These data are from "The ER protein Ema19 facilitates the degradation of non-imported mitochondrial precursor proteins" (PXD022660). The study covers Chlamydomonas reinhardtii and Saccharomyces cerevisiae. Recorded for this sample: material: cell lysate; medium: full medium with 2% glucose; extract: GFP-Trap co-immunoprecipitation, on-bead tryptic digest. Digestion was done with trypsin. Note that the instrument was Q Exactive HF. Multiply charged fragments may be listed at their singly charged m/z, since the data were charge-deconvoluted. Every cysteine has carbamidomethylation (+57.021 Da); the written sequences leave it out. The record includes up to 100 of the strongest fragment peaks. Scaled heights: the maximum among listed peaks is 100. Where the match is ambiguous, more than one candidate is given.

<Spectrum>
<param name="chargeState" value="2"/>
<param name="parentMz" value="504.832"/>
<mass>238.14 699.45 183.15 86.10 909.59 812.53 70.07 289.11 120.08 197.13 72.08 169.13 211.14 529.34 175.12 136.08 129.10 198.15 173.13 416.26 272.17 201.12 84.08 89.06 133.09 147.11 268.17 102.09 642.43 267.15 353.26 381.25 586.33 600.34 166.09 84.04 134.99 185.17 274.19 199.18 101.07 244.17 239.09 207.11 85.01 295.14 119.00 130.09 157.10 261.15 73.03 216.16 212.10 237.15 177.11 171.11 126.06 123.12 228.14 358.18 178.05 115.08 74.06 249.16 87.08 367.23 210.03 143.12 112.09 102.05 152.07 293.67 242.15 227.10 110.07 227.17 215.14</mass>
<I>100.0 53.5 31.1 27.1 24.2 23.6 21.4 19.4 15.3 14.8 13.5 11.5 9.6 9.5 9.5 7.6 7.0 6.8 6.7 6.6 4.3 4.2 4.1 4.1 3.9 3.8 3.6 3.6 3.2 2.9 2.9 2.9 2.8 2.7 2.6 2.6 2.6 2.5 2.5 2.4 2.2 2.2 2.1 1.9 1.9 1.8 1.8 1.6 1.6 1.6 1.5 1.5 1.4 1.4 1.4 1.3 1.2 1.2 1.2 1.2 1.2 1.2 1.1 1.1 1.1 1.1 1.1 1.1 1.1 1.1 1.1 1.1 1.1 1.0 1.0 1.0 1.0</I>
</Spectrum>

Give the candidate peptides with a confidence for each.
VPIGLILQR
Estimated confidence: 99%

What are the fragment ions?
imm(P) = 70.07; imm(V) = 72.08; imm(Q-17) = 84.04; imm(L/I) = 86.10; imm(Q) = 101.07; imm(R-17) = 112.09; int(IG-28) = 143.12; a_2 = 169.13; int(IG) = 171.11; y_1 = 175.12; int(PI-28) = 183.15; b_2 = 197.13; int(LI-28) = 199.18; int(PI) = 211.14; int(LI) = 227.17; int(LQ) = 242.15; int(PIG) = 268.17; b_4 = 367.23; int(PIGL) = 381.25; y_3 = 416.26; y_4 = 529.34; y_5 = 642.43; y_6 = 699.45; y_7 = 812.53; y_8 = 909.59

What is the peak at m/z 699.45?
m/z 699.45 is y_6: the last 6 residues (GLILQR), charge 1+.

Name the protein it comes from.
Mediator of RNA polymerase II transcription subunit 14 (RGR1, P19263, Saccharomyces cerevisiae), residues 237 to 245.

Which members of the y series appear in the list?
y1, y3, y4, y5, y6, y7 and y8.

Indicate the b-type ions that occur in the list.
b2 and b4.